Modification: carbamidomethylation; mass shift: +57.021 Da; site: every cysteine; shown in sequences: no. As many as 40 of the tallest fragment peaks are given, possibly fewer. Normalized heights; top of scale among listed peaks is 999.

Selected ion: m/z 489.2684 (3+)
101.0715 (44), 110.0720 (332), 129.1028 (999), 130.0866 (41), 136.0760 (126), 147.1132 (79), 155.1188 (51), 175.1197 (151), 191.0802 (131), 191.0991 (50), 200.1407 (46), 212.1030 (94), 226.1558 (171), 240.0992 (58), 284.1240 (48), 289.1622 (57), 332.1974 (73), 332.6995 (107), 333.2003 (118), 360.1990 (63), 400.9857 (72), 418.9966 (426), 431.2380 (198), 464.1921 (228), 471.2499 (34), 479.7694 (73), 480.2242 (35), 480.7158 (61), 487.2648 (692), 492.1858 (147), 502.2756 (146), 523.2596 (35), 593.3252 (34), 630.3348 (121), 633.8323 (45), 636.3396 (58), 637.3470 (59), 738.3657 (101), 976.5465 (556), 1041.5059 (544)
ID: KAPKPGEQQAAAGGR - near certain, 99%
Mods: none
Calculated monoisotopic mass: 1464.7797 Da
Share of listed intensity explained: 23%
Bond coverage: 8 of 14
Protein match: DUF3040 domain-containing protein (SRIMR7_30550, A0ABY3Z873)
Species: Streptomyces rimosus
Observed mass: 1464.783 Da
Order not fixed by the main ion series: K1-A2, P3-K4, P5-Q8
Fragment assignments:
Imm-Q: 101.0715
y1: 175.1197
b2: 200.1407
PGE internal: 284.1240
y3: 289.1622
y4: 360.1990
y5: 431.2380
y6: 502.2756
y7: 630.3348
y13^2: 633.8323
b14-H2O^2: 637.3470
y11: 1041.5059

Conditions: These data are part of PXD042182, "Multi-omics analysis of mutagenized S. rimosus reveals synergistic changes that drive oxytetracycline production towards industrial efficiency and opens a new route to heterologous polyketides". This one is from Streptomyces rimosus subsp. rimosus. Experimental condition: material: cells. Protease: trypsin. Spectra from Q Exactive HF. Charge deconvolution was applied to those fragments whose charge was readable.